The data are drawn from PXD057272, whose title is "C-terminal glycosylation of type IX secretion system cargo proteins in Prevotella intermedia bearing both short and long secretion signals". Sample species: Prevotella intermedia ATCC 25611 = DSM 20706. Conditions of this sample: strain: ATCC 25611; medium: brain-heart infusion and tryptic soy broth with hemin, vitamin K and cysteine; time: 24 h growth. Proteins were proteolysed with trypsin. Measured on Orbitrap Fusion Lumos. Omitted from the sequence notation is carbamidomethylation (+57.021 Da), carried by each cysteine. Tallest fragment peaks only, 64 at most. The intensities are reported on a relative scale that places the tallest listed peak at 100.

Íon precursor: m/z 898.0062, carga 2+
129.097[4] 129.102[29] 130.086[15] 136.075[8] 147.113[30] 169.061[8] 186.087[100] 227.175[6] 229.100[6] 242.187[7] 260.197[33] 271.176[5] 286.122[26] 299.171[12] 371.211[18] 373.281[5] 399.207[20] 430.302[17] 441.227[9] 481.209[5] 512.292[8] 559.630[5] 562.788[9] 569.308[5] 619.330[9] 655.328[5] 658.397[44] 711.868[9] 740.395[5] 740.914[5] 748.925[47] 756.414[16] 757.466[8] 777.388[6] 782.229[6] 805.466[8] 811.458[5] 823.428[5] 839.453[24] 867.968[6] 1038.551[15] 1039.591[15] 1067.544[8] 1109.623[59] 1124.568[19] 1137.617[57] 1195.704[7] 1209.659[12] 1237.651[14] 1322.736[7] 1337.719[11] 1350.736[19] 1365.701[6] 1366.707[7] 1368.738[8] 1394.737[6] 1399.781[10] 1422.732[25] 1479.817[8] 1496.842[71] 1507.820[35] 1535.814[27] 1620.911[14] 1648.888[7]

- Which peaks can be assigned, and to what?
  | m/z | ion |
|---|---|
| 147.113 | y1 +K |
| 260.197 | y2 +L |
| 373.281 | y3 +L |
| 430.302 | y4 +G |
| 658.397 | y6 +PM |
| 757.466 | y7 +V |
| 1039.591 | y10 +PGQ |
| 1195.704 | y11 +R |
| 1399.781 | y13 +GF |
| 1496.842 | y14 +P |
| 748.925 | y14++ |
| 805.466 | y15++ +I |
| 186.087 | b2 +AN |
| 299.171 | b3 +I |
| 756.414 | b7 |
| 1038.551 | b10 +PGQ |
| 1137.617 | b11 +V |
| 569.308 | b11++ |
| 1365.701 | b13 +PM |
| 1422.732 | b14 +G |
| 711.868 | b14++ |
| 1535.814 | b15 +L |
| 1648.888 | b16 +L |
| 129.102 | y1-H2O |
| 130.086 | y1-NH3 |
| 242.187 | y2-H2O |
| 1479.817 | y14-NH3 |
| 169.061 | b2-NH3 |
| 271.176 | a3 |
| 1109.623 | a11 |
| 1337.719 | a13 |
| 1394.737 | a14 |
| 1507.820 | a15 |
| 1620.911 | a16 |
| 227.175 | internal LL |
| 229.100 | internal PM |
| 286.122 | internal PMG |
| 399.207 | internal PMGL |
| 512.292 | internal PMGLL |
| 1366.707 | b13 13C |

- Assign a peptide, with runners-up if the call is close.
  ANIPGFRPGQVPMGLLK
Match probability: 0.99
Next best: -

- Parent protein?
  Trigger factor (tig, A0A2D3NDJ2), residues 39 to 55 (other genes whose proteins hold it: 2).

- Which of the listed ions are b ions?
  b2, b3, b7, b10, b11, b13, b14, b15 and b16.